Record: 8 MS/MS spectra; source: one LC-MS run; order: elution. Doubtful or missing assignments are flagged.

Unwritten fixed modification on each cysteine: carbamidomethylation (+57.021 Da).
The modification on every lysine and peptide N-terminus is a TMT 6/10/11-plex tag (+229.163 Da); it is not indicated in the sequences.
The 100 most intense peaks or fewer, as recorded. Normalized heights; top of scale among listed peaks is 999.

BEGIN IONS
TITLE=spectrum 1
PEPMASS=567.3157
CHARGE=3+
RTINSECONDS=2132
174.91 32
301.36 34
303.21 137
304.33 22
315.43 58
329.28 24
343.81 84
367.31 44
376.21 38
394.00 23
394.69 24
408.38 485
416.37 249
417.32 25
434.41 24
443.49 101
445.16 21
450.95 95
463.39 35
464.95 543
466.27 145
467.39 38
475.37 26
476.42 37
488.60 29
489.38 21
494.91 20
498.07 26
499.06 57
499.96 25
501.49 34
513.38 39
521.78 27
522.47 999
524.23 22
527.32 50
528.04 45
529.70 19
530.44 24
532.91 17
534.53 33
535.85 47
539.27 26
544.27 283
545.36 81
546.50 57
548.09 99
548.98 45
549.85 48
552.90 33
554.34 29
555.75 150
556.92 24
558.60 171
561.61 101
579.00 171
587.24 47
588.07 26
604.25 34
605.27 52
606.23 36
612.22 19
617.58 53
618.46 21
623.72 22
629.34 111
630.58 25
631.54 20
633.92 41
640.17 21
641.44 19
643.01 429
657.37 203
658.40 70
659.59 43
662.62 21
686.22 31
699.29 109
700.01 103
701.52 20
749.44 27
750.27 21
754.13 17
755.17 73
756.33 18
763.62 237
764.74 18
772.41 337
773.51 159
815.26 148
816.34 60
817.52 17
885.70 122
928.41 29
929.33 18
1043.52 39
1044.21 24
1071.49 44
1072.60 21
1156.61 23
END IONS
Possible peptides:
* HVYGELDLQIQR | very high
Marked peaks: y2 303.21; b4^2 343.81; b1 367.31; b5^2 408.38; y3 416.37; y3 iso1 417.32; y7^2 443.49; b6^2 464.95; b2 466.27; b2 iso1 467.39; b7^2 522.47; y4 544.27; y4 iso1 545.36; parent-H2O^3 561.61; b8^2 579.00; b3 629.34; b9^2 643.01; y5 657.37; y5 iso1 658.40; b10^2 699.29; b11^2 763.62; y6 772.41; y6 iso1 773.51; b5 815.26; b5 iso1 816.34; b6 928.41; b6 iso1 929.33; b7 1043.52; y9 1071.49; y9 iso1 1072.60; b8 1156.61

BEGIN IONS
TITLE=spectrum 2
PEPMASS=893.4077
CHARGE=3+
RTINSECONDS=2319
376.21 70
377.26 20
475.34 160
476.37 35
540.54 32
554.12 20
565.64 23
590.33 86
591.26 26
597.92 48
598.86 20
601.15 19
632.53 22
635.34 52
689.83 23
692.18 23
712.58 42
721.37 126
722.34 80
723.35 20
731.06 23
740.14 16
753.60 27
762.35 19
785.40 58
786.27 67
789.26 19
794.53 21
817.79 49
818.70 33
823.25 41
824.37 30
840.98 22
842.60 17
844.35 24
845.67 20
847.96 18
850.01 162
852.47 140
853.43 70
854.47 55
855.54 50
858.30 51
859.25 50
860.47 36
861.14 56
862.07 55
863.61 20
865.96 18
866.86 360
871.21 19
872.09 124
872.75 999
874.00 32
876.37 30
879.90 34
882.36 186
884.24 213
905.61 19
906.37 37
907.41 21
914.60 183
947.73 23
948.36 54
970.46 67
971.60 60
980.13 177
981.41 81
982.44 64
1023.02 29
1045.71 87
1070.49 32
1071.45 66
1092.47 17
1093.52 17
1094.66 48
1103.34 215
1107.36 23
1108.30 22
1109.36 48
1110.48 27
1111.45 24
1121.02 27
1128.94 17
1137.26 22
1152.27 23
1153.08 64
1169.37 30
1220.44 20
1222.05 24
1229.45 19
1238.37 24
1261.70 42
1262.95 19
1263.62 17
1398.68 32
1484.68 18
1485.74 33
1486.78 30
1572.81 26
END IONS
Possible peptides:
* IYEGMM(ox)HSSCQQEMMDVK | moderate
* IYEGM(ox)MHSSCQQEMMDVK | very low
Positional isomers that this scan does not fully resolve.
Marked peaks under the best match: y1 376.21; y1 iso1 377.26; y2 475.34; y2 iso1 476.37; y3 590.33; y3 iso1 591.26; b3 635.34; y4 721.37; b11^2 785.40; y5 852.47; y5 iso1 853.43; b6 970.46; y6 981.41; y6 iso1 982.44; y10 1484.68

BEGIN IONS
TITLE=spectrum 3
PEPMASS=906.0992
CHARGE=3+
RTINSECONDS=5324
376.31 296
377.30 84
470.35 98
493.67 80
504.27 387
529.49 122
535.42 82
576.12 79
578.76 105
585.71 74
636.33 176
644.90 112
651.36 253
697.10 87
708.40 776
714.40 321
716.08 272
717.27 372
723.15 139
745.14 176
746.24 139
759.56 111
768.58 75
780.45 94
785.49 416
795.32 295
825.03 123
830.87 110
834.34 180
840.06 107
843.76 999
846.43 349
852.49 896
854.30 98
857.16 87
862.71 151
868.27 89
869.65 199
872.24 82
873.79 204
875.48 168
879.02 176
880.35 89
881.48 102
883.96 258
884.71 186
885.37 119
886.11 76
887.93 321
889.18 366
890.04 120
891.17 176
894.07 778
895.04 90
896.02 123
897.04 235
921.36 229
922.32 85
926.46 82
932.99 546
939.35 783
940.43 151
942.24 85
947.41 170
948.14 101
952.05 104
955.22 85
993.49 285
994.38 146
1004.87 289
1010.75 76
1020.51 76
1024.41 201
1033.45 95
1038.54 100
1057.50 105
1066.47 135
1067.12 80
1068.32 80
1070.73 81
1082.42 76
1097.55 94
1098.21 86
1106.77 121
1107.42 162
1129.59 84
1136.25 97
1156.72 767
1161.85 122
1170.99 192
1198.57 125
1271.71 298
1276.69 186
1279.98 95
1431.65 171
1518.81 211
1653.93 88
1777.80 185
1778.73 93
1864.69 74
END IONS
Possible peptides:
* LM(ox)NIEFYDCSCVSGSGFQK | very high
Marked peaks: y1 376.31; y1 iso1 377.30; y7^2 470.35; y2 504.27; a3 576.12; y3 651.36; y4 708.40; y11-H2O^2 714.40; b4 717.27; y5 795.32; b11-H2O^2 830.87; y6-H2O 834.34; b11^2 840.06; b5 846.43; y6 852.49; y13^2 862.71; b12^2 889.18; b13^2 932.99; y7 939.35; y7 iso1 940.43; b6 993.49; b6 iso1 994.38; b15^2 1004.87; y8-H2O 1020.51; b16^2 1033.45; y8 1038.54; b17^2 1107.42; b7 1156.72; b18^2 1170.99; y9 1198.57; b8 1271.71; b9 1431.65; b10 1518.81; b12 1777.80; b12 iso1 1778.73; b13 1864.69

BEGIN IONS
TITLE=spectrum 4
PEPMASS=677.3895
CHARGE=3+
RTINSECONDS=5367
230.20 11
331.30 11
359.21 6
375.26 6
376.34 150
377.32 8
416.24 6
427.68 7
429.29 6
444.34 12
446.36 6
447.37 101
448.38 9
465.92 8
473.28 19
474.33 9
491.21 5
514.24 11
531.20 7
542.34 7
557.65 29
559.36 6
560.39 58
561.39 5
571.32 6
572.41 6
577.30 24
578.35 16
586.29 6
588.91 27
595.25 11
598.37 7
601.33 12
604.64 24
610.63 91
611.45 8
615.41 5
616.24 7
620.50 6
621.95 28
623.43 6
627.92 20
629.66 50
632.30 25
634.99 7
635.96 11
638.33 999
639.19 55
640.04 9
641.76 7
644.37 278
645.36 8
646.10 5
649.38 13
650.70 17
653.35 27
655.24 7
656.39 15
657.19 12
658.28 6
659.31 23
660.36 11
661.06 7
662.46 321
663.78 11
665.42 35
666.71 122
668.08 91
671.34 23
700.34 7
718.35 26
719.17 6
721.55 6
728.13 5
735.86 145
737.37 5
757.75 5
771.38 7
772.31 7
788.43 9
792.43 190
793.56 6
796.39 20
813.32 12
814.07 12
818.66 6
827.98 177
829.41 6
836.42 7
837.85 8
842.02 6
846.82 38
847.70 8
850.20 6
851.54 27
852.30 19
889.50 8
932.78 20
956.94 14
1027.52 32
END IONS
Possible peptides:
* QDQVLDVSGADILAK | high
Marked peaks: y1 376.34; y1 iso1 377.32; y2 447.37; y2 iso1 448.38; y3 560.39; y3 iso1 561.39; b9-H2O^2 577.30; b10^2 621.95; b12^2 735.86; b13^2 792.43; b5-NH3 796.39; b14^2 or y14-H2O^2 827.98; b7 1027.52

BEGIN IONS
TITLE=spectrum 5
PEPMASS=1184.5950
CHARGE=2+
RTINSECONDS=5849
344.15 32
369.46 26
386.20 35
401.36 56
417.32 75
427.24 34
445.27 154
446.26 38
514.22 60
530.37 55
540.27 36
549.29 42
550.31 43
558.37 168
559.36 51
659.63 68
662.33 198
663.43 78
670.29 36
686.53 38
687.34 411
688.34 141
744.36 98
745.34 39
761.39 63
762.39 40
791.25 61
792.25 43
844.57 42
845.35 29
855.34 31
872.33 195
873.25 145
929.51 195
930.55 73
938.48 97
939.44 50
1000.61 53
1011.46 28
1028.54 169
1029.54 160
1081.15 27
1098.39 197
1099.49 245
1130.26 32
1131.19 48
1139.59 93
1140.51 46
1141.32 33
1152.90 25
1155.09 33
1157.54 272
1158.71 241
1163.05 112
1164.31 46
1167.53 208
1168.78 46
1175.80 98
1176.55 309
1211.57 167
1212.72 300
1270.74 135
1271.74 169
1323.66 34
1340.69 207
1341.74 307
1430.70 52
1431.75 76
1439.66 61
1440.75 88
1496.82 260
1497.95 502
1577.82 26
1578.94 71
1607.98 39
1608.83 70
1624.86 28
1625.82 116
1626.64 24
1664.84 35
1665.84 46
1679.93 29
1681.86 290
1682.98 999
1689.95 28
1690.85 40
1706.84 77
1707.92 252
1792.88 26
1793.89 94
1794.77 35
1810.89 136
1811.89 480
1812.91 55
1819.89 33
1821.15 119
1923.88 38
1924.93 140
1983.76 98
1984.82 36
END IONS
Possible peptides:
* NTIEGQGVEICFELYNPR | very high
Marked peaks: b1 344.15; y3 386.20; a2 417.32; b2-H2O 427.24; b2 445.27; b2 iso1 446.26; a3 530.37; b3-H2O 540.27; y4 549.29; b3 558.37; b3 iso1 559.36; y5 662.33; y5 iso1 663.43; b4-NH3 670.29; b4 687.34; b4 iso1 688.34; b5 744.36; b5 iso1 745.34; y6 791.25; a6 844.57; b6-NH3 855.34; b6 872.33; b7 929.51; b7 iso1 930.55; y7 938.48; y7 iso1 939.44; a8 1000.61; b8-NH3 1011.46; b8 1028.54; y8 1098.39; b9-H2O 1139.59; b9 1157.54; b9 iso1 1158.71; parent-H2O^2 1175.80; parent-NH3^2 1176.55; y9 1211.57; b10 1270.74; y10-NH3 1323.66; y10 1340.69; b11 1430.70; y11 1439.66; y12 1496.82; b12 1577.82; y13 1624.86; y14-NH3 1664.84; y14 1681.86; b13 1706.84; y15-H2O 1792.88; y15-NH3 1793.89; y15-NH3 iso1 1794.77; y15 1810.89; b14 1819.89; y16 1923.88

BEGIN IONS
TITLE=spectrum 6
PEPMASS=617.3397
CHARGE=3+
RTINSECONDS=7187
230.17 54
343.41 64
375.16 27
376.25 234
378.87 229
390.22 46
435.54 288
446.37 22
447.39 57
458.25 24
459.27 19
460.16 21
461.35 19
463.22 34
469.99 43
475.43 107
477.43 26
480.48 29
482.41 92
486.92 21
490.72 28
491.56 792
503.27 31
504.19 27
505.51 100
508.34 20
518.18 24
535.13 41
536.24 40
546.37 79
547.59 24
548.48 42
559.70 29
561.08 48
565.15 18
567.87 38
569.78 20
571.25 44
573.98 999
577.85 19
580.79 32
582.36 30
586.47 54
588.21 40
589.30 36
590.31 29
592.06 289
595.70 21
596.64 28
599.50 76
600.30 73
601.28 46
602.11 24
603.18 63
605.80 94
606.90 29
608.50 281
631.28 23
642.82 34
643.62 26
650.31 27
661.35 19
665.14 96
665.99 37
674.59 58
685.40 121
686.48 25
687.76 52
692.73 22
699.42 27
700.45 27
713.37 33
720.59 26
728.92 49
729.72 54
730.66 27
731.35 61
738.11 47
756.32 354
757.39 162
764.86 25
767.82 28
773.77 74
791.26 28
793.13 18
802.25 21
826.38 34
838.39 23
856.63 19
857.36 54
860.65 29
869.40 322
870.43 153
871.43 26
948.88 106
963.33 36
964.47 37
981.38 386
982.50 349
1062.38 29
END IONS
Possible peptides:
* DLLNALPSM(ox)FINTR | very high
Marked peaks: b5^2 378.87; b2 458.25; y8-H2O^2 482.41; y8^2 491.56; y4 503.27; b3 571.25; b9-H2O^2 592.06; y5 650.31; b10-H2O^2 665.14; b4 685.40; b4 iso1 686.48; b5 756.32; b5 iso1 757.39; b6 869.40; b6 iso1 870.43; y8 981.38

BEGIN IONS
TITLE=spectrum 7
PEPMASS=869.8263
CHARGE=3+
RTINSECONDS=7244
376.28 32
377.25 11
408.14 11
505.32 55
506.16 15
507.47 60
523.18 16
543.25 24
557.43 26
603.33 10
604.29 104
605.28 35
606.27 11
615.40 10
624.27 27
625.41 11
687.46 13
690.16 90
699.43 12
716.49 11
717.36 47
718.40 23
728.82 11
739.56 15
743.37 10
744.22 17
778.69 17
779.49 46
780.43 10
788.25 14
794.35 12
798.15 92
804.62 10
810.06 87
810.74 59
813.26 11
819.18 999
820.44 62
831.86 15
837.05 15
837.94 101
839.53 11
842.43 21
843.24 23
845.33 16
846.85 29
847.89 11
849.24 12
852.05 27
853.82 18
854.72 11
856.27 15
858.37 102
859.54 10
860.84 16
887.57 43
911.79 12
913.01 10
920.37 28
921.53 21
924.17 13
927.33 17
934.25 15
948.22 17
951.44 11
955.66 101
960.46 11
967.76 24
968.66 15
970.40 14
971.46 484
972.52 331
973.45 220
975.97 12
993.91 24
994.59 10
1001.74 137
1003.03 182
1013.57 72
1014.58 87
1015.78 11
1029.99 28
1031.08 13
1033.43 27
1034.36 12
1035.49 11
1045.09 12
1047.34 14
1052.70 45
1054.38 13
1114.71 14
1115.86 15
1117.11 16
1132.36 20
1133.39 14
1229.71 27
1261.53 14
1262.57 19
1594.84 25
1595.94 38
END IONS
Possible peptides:
* DLLTGEIPPNVDTPAQIVEK | very high
Marked peaks: y1 376.28; y1 iso1 377.25; y2 505.32; y2 iso1 506.16; y7^2 507.47; a3 543.25; y3 604.29; y3 iso1 605.28; b11^2 690.16; y4 717.36; y4 iso1 718.40; b13^2 798.15; y13-H2O^2 810.06; y13^2 819.18; b14-H2O^2 or b14-NH3^2 837.94; b14^2 846.85; b6 858.37; b6 iso1 859.54; b7 971.46; b7 iso1 972.52; b17^2 1003.03; y7 1013.57; y9 1229.71; b13 1594.84

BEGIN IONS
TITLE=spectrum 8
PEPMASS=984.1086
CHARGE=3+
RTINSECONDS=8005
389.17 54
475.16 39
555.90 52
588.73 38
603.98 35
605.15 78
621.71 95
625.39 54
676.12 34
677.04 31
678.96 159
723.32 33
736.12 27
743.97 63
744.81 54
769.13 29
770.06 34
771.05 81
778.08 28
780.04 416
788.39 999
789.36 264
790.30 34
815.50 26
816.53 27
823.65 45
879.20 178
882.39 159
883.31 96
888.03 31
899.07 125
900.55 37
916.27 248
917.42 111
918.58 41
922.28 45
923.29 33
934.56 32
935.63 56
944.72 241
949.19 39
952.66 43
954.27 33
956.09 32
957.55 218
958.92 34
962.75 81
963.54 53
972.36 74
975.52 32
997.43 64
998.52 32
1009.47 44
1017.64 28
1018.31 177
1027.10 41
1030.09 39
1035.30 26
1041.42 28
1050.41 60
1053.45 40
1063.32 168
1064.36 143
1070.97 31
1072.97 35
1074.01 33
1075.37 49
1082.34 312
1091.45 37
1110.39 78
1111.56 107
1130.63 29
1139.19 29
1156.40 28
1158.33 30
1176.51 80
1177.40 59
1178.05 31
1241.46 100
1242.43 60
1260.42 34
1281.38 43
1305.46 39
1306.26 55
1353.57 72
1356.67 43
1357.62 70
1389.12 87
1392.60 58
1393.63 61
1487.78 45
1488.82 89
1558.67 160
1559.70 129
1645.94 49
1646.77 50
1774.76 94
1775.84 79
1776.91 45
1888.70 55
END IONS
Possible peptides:
* M(ox)FTSGIDLMDMASELM(ox)QPSGDDAAR | very high
Marked peaks: b3 625.39; b10^2 678.96; b12-H2O^2 771.05; b12^2 780.04; y8 788.39; y8 iso1 789.36; b6 882.39; b6 iso1 883.31; b14^2 888.03; y9 916.27; y9 iso1 917.42; b15^2 944.72; b7 997.43; b7 iso1 998.52; b16^2 1018.31; y10 1063.32; y10 iso1 1064.36; b17^2 1082.34; y20^2 1091.45; b8 1110.39; b18^2 1130.63; y11 1176.51; y11 iso1 1177.40; b9 1241.46; b9 iso1 1242.43; y12 1305.46; b10 1356.67; y13 1392.60; y13 iso1 1393.63; b11 1487.78; b12 1558.67; b12 iso1 1559.70; b14 1774.76; b14 iso1 1775.84

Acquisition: The analysed material came from Mus musculus. Liver proteomes from male and female mice of 58 Collaborative Cross inbred strains were profiled to study genetic and sex regulation of protein abundance and map protein QTLs. Samples were multiplexed in twelve TMT11plex sets with a pooled reference channel, each fractionated before LC-MS/MS. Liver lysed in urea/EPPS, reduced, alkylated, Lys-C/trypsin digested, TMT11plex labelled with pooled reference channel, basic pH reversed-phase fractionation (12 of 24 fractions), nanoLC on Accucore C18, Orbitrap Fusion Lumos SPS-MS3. Sample details: material: liver; strain: Collaborative Cross inbred strains (mixed); mixed: 10 Collaborative Cross mice of both sexes plus pooled reference channel. The proteins underwent trypsin digestion. These are CID spectra acquired on Orbitrap Fusion Lumos. MS2 resolution: low (0.5 m/z tolerance).